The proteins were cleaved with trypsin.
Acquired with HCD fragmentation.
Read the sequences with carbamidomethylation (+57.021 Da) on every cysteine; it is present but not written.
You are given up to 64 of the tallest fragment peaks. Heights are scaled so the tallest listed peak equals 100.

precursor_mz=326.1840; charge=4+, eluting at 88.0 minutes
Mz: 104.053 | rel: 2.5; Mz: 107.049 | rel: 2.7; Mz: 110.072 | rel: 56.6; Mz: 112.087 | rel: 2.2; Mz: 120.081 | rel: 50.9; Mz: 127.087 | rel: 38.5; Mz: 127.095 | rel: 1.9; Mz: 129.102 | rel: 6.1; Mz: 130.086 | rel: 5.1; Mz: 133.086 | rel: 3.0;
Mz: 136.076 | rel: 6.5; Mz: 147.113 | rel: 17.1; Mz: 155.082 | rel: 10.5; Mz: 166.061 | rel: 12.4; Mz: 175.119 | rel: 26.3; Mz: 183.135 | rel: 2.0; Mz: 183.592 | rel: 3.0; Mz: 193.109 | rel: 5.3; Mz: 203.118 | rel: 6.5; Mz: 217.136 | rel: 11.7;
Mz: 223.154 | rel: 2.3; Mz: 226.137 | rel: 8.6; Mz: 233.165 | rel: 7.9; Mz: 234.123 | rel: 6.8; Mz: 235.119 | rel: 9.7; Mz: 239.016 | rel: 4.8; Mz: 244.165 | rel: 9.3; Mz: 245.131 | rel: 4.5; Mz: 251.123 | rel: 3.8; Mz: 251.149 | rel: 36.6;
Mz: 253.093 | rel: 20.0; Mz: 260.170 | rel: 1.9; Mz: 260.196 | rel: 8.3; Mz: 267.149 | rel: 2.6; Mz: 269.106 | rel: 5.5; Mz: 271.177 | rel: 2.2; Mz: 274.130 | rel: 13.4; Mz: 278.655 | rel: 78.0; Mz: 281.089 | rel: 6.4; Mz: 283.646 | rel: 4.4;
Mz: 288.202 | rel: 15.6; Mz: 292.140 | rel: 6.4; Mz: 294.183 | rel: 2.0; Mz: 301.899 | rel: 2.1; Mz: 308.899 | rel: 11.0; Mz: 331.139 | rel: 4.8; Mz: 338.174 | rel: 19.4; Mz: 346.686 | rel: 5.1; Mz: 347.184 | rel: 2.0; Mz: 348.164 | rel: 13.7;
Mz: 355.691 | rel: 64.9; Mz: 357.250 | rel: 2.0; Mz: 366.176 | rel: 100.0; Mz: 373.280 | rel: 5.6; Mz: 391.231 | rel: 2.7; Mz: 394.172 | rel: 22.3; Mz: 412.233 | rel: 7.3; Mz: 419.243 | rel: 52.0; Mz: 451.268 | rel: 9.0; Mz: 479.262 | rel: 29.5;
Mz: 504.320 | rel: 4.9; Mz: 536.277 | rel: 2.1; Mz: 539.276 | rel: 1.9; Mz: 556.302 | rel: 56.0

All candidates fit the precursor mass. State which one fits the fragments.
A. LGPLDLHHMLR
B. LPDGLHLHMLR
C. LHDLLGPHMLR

C; LHDLLGPHMLR.

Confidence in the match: confident, 99%
Marked peaks: y1 175.119, y2 288.202, y3 419.243, y4 556.302, y4²⁺ 278.655, y6²⁺ 355.691, y7²⁺ 412.233, b2 251.149, b3 366.176, b3²⁺ 183.592, b4 479.262, y2-NH3 271.177, y4-NH3 539.276, b3-H2O 348.164, a2 223.154, a4 451.268, int. GP-CO 127.087, int. GP 155.082, int. ML-CO 217.136, int. PH 235.119, int. ML 245.131, int. HD 253.093, int. HM 269.106, int. GPH 292.140, immonium M 104.053, immonium H 110.072, immonium R-NH3 112.087